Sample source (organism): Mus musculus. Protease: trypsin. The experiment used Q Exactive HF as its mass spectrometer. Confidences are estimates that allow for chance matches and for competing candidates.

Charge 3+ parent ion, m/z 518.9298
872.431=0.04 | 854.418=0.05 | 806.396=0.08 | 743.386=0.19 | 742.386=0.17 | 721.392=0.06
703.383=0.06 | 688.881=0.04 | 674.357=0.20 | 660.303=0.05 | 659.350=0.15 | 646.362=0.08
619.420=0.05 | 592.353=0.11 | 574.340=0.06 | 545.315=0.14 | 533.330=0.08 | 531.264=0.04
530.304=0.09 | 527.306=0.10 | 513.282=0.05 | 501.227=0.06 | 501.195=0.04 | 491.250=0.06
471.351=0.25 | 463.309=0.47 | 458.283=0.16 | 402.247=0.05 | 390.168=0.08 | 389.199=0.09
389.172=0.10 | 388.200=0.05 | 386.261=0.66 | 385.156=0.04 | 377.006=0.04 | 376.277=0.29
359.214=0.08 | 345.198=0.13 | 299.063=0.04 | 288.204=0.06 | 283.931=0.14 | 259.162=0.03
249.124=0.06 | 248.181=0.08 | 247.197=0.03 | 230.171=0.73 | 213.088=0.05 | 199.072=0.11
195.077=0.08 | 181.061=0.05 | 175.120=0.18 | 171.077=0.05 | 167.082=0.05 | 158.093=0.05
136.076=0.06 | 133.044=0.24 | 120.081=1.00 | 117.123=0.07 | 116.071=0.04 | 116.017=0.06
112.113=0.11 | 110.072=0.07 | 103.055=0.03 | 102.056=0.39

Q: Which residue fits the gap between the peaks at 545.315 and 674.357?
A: gap=129.042; residue=glutamate (E); residue mass=129.043

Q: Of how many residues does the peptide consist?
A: 9 amino acid residues.

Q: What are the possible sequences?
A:
  (tmt)-DLSEC(cam)EESK(tmt), 0.99

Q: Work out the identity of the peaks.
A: imm. E at 102.06; imm. C(cam) at 133.04; tag ion at 230.17; b1 at 345.20; y1 at 376.28; b2 at 458.28; y2 at 463.31; b3-H2O at 527.31; b3 at 545.32; y3-H2O at 574.34; y3 at 592.35; a4 at 646.36; b4 at 674.36; y4-H2O at 703.38; y4 at 721.39